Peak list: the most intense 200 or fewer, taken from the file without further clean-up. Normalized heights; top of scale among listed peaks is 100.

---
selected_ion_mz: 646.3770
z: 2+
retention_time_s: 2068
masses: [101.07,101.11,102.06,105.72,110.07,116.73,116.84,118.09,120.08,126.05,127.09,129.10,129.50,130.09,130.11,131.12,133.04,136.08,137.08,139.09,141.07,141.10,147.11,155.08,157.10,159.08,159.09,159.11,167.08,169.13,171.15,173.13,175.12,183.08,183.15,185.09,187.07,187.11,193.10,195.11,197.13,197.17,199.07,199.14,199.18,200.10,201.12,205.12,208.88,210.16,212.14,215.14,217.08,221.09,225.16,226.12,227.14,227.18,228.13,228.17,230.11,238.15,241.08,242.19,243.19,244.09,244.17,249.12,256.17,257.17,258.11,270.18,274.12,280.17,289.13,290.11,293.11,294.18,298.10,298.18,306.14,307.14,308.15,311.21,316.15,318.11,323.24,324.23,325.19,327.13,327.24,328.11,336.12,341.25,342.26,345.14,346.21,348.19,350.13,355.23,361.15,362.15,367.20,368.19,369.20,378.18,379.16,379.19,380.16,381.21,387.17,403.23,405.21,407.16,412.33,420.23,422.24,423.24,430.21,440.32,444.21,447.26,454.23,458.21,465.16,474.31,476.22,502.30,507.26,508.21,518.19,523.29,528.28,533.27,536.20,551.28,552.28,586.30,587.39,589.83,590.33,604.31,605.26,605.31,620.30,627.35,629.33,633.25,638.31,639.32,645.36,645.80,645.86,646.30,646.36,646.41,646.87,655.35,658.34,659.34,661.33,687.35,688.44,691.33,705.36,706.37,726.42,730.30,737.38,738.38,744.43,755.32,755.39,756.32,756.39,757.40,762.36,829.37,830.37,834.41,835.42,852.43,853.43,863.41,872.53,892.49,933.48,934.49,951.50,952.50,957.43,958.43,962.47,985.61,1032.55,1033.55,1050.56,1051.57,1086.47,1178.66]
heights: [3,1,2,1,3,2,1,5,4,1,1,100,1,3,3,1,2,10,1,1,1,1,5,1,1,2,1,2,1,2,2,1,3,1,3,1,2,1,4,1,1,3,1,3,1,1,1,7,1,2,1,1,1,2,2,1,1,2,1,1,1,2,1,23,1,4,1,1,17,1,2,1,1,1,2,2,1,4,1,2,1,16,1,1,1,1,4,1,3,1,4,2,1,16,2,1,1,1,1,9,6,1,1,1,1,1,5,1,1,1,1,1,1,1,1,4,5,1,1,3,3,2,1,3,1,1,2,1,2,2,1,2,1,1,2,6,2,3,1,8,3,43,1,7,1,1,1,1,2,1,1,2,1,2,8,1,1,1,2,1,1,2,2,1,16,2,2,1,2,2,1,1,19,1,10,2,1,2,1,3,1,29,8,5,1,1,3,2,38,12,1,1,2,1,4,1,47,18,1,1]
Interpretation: IKVVFTPSIC[Carbamidomethyl]K
Confidence: 0.99
Alternative assignments: none
Calculated monoisotopic mass: 1290.7370 Da; Precursor error: +1.9 ppm; Matched intensity: 65%; Bonds covered: 10 of 10; Species: Homo sapiens; Order taken from the database: none
Interpreted peaks:
- 101.11: imm(K)
- 120.08: imm(F)
- 129.10: y1-H2O
- 130.09: y1-NH3
- 130.11: y1-H2O M+1
- 133.04: imm(C(cam))
- 147.11: y1
- 157.10: internal PS-CO
- 167.08: internal PS-H2O
- 171.15: internal VV-CO
- 173.13: internal SI-CO
- 185.09: internal PS
- 199.14: internal VV
- 201.12: internal SI
- 225.16: b2-NH3
- 228.17: internal KV
- 242.19: b2
- 243.19: b2 M+1
- 249.12: internal FT
- 274.12: internal IC[Carbamidomethyl]
- 280.17: internal PSI-H2O
- 289.13: y2-H2O
- 290.11: y2-NH3
- 298.18: internal PSI
- 307.14: y2
- 308.15: y2 M+1
- 323.24: b3-H2O
- 324.23: b3-NH3
- 327.24: internal KVV
- 341.25: b3
- 342.26: b3 M+1
- 346.21: internal VVF
- 348.19: internal VFT
- 361.15: internal SIC[Carbamidomethyl]
- 362.15: internal SIC[Carbamidomethyl] M+1
- 412.33: a4
- 420.23: y3
- 440.32: b4
- 447.26: internal VVFT
- 458.21: internal PSIC[Carbamidomethyl]
- 474.31: internal KVVF
- 507.26: y4
- 586.30: y5-H2O
- 587.39: b5
- 589.83: y10++
- 590.33: y10++ M+1
- 604.31: y5
- 605.31: y5 M+1
- 687.35: y6-H2O
- 688.44: b6
- 705.36: y6
- 706.37: y6 M+1
- 834.41: y7-H2O
- 835.42: y7-H2O M+1
- 852.43: y7
- 853.43: y7 M+1
- 872.53: b8
- 933.48: y8-H2O
- 934.49: y8-H2O M+1
- 951.50: y8
- 952.50: y8 M+1
- 985.61: b9
- 1032.55: y9-H2O
- 1033.55: y9-H2O M+1
- 1050.56: y9
- 1051.57: y9 M+1
- 1178.66: y10

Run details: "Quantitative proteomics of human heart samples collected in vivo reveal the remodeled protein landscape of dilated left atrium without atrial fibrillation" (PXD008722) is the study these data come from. In terms of species, the sample is from Homo sapiens. The peptides come from proteins digested with trypsin. Which instrument and fragmentation? Q Exactive and HCD.